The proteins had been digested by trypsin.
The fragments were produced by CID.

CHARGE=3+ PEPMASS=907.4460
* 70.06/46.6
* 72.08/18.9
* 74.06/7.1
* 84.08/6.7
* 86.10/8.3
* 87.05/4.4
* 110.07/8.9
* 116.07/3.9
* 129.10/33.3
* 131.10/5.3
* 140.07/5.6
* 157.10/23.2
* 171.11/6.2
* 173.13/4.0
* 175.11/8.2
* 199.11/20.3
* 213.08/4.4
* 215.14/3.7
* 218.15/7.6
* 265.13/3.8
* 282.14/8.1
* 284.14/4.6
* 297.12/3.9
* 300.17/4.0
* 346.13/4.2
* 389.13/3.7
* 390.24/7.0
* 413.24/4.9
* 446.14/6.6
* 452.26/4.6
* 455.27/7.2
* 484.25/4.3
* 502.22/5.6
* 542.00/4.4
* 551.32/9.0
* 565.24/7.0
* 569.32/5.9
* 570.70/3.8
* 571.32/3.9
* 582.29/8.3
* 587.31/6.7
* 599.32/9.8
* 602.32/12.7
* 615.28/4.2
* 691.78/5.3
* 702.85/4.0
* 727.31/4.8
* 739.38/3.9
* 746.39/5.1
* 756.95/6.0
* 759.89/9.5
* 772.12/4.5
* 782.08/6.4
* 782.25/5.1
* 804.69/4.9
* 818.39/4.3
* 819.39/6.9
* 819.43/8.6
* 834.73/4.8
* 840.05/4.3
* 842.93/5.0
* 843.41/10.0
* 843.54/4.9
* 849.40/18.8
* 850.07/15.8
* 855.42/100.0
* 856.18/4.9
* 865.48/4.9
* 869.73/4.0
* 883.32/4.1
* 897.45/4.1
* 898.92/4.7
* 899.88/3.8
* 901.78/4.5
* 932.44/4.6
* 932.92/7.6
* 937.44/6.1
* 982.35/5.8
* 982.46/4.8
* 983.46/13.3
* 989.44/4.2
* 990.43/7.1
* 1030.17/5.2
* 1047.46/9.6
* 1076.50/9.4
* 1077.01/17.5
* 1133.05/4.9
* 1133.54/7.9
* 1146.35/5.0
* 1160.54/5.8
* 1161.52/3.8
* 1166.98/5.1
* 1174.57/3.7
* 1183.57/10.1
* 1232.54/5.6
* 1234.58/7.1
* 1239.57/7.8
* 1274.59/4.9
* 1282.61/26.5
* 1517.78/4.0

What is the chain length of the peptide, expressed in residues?
Residues: 25.

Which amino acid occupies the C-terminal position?
K, that is, lysine.

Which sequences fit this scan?
1. GVPTTLWTYYHAGILDNTDPDTAAK (high)

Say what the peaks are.
  855.42 y23 3+
  70.06 immonium P
  129.10 a2
  1282.61 y23 2+
  157.10 b2
  72.08 immonium V
  1077.01 y19 2+ 13C
  983.46 y18 2+
  602.32 y6
  1183.57 y21 2+
  599.32 internal PTTLW
  1047.46 y10
  1076.50 y19 2+
  551.32 b6-H2O
  110.07 immonium H
  86.10 immonium L/I
  1133.54 y20 2+ 13C
  218.15 y2
  932.92 y17 2+
  74.06 immonium T
  565.24 internal TYYH
  390.24 y4
  84.08 immonium K-NH3
  1160.54 y11
  1133.05 y20 2+
  413.24 internal PTTL
  932.44 y9
  901.78 prec-NH3 3+
  818.39 y8
  1174.57 y21-H2O 2+